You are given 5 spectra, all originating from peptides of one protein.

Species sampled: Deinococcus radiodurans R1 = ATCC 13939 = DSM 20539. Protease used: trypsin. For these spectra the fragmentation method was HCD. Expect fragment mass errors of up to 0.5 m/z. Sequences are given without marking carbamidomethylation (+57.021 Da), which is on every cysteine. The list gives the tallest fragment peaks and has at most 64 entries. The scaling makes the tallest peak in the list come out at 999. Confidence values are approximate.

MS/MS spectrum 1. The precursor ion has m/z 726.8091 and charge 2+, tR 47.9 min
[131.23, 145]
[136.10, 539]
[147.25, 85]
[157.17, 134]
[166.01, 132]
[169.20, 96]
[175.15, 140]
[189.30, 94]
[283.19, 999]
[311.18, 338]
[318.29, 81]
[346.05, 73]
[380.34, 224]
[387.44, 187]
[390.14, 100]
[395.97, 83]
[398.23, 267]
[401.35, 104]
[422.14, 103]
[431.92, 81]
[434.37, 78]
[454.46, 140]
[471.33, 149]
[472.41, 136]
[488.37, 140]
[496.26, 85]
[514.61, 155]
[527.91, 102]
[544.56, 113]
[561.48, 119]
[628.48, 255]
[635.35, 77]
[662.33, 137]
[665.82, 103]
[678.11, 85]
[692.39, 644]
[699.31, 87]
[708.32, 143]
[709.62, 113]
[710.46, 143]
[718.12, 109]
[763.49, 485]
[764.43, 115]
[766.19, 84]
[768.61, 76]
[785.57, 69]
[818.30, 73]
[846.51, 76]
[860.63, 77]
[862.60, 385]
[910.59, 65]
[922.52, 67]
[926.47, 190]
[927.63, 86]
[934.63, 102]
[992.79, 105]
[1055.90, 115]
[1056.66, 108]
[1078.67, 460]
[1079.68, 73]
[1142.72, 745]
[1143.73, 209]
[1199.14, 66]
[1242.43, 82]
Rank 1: FYSEYAGM[+15.9949]TPDR [99%]
Peaks accounted for:
- 283.19: a2
- 1142.72: y10
- 692.39: y6
- 136.10: imm(Y)
- 763.49: y7
- 311.18: b2
- 398.23: b3
- 1143.73: y10 M+1
- 926.47: y8
- 471.33: y4-17
- 488.37: y4
- 175.15: y1
- 662.33: a5
- 157.17: y1-18
- 764.43: y7 M+1
- 718.12: precursor-18^2
- 927.63: y8 M+1
- 635.35: y5
- 818.30: b7

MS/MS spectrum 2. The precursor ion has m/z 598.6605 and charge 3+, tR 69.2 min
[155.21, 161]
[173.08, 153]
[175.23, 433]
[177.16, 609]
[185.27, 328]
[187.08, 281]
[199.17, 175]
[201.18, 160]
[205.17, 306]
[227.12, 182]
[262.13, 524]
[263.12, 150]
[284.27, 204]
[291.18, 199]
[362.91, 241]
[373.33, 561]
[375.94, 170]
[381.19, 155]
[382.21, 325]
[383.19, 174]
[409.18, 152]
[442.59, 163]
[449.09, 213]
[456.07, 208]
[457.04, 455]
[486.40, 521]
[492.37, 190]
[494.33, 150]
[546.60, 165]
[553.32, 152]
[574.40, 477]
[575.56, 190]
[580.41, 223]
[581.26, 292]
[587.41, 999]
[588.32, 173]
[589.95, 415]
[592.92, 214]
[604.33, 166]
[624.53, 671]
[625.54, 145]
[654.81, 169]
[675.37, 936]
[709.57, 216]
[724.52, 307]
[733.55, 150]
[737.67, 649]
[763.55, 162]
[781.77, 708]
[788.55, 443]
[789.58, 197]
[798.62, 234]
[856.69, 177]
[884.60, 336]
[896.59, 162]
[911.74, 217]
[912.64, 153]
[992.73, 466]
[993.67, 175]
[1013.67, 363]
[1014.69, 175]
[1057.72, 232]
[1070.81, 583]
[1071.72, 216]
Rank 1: RPEVAALFEGHTLPTR [99%]
Peaks accounted for:
- 587.41: y5
- 624.53: b6
- 737.67: b7
- 1070.81: b10
- 373.33: y3
- 486.40: y4
- 175.23: y1
- 1013.67: b9
- 884.60: b8
- 724.52: y6
- 362.91: y6^2
- 1057.72: y9
- 1071.72: b10 M+1
- 709.57: a7
- 592.92: precursor-18^3
- 456.07: y8^2
- 1014.69: b9 M+1
- 588.32: y5 M+1
- 654.81: b12^2
- 604.33: b11^2
- 763.55: y7-18
- 553.32: b5
- 625.54: b6 M+1

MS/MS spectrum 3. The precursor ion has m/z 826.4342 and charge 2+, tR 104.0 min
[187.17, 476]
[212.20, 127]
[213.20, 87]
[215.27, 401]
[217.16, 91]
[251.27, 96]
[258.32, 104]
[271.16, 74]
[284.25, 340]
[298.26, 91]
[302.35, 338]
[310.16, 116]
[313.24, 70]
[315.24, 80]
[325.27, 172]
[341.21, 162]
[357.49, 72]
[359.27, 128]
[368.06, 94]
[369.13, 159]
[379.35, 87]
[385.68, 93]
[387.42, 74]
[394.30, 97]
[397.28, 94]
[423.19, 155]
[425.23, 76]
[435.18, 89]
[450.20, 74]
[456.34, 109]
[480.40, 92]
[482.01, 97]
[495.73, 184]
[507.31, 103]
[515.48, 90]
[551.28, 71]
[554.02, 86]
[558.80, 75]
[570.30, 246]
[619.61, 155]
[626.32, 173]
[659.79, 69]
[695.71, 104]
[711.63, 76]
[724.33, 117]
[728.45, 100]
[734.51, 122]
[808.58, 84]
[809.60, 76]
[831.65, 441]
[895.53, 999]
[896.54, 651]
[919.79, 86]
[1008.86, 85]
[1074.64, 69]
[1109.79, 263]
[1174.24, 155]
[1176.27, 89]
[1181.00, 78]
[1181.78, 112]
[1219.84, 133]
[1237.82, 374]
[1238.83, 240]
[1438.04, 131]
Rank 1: TLSIGATIPDIFM[+15.9949]EK [99%]
Peaks accounted for:
- 895.53: y7
- 896.54: y7 M+1
- 187.17: a2
- 215.27: b2
- 1237.82: y11
- 284.25: b3-18
- 302.35: b3
- 1109.79: y9
- 570.30: y4
- 1238.83: y11 M+1
- 423.19: y3
- 619.61: y11^2
- 1438.04: y13
- 258.32: y2-18
- 397.28: b4-18
- 515.48: a6
- 1008.86: y8
- 387.42: a4

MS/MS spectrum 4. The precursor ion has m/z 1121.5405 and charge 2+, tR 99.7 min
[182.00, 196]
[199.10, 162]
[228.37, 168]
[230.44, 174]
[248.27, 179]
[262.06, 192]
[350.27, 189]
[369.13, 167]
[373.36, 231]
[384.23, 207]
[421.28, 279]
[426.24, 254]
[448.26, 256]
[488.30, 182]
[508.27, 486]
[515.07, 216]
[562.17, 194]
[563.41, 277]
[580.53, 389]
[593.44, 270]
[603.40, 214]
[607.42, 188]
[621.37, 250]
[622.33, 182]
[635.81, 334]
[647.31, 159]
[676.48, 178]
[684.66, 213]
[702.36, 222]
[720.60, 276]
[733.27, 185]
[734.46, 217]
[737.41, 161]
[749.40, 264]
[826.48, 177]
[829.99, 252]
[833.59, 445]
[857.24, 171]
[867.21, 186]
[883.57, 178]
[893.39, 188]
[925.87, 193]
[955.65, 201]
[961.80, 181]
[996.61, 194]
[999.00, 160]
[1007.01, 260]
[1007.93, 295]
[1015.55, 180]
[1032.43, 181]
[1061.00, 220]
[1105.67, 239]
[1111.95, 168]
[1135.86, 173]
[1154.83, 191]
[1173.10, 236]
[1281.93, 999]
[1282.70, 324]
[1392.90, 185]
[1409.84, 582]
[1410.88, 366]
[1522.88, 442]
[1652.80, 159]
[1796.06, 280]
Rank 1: LVSCFLLQDCTDNLDSITK [99%]
Peaks accounted for:
- 1281.93: y11
- 1409.84: y12
- 833.59: b7
- 1522.88: y13
- 1410.88: y12 M+1
- 563.41: y5
- 720.60: b6
- 448.26: y4
- 702.36: b6-18
- 607.42: b5
- 961.80: b8
- 1015.55: y17^2
- 248.27: y2
- 676.48: y6

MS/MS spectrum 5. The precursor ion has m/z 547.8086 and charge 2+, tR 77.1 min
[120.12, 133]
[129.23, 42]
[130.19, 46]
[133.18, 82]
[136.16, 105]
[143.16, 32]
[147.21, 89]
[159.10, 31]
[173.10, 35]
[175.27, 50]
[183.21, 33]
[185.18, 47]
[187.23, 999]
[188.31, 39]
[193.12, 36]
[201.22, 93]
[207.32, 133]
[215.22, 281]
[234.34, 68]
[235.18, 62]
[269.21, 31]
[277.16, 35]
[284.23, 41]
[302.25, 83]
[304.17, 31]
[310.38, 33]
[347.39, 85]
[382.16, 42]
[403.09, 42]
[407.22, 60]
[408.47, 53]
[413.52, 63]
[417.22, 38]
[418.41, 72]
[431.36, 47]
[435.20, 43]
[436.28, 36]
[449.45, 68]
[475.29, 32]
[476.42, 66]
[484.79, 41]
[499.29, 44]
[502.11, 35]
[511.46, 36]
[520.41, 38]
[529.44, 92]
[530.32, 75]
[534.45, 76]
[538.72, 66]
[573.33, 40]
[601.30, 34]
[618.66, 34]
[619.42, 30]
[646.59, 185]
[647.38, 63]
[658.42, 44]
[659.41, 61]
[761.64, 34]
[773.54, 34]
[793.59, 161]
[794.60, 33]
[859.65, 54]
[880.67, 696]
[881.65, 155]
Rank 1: TLSFVAELSK [99%]
Peaks accounted for:
- 187.23: a2
- 880.67: y8
- 215.22: b2
- 646.59: y6
- 793.59: y7
- 881.65: y8 M+1
- 120.12: imm(F)
- 529.44: y5-18
- 147.21: y1
- 347.39: y3
- 302.25: b3
- 234.34: y2
- 449.45: b4
- 476.42: y4
- 431.36: b4-18
- 130.19: y1-17
- 129.23: y1-18
- 284.23: b3-18
- 794.60: y7 M+1

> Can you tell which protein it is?
Ribonucleoside-diphosphate reductase (DR_B0108, Q9RZL7).

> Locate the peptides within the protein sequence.
FYSEYAGMTPDR (100-111), LVSCFLLQDCTDNLDSITK (166-184), TLSFVAELSK (185-194), TLSIGATIPDIFMEK (277-291), RPEVAALFEGHTLPTR (542-557).

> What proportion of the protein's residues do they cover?
The peptides cover 72 of the 702 residues, i.e. 10%.